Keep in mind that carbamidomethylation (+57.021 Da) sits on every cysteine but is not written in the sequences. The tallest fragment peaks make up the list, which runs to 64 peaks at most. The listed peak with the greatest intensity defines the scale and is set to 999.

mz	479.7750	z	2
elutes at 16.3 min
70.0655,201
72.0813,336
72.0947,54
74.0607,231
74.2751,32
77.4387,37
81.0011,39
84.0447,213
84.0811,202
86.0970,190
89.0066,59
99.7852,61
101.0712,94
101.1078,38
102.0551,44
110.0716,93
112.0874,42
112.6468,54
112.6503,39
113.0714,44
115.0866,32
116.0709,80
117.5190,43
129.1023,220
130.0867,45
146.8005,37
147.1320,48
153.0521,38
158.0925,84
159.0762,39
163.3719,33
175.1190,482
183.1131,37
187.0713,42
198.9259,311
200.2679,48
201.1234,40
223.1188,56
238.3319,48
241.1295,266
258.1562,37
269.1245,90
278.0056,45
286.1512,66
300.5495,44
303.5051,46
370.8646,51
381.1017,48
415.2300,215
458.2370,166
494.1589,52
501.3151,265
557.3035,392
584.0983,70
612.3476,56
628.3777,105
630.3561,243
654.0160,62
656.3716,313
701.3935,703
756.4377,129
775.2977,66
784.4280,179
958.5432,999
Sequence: TRAEVVQR
ID confidence: firm
Calculated monoisotopic mass: 957.5356 Da | Explained intensity: 63% | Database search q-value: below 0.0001 | Protein's organism: Schistosoma mansoni | Stretches of unproven order: T1-R2
Interpreted peaks:
immonium V 72.08
a1+ 74.06
immonium E-H2O 84.04
immonium Q 101.07
immonium E 102.06
immonium R-NH3 112.09
y1-NH3+ 158.09
y1+ 175.12
b2-NH3+ 241.13
b2+ 258.16
y2-NH3+ 286.15
b4+ 458.24
y4+ 501.32
b5+ 557.30
y5-H2O+ 612.35
a6+ 628.38
y5+ 630.36
b6+ 656.37
y6+ 701.39
a7+ 756.44
b7+ 784.43
p+ 958.54

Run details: Organism(s): Schistosoma mansoni. Sample conditions: material: esophageal fragment; time: adult, 45 days after mouse infection. The protease here was trypsin.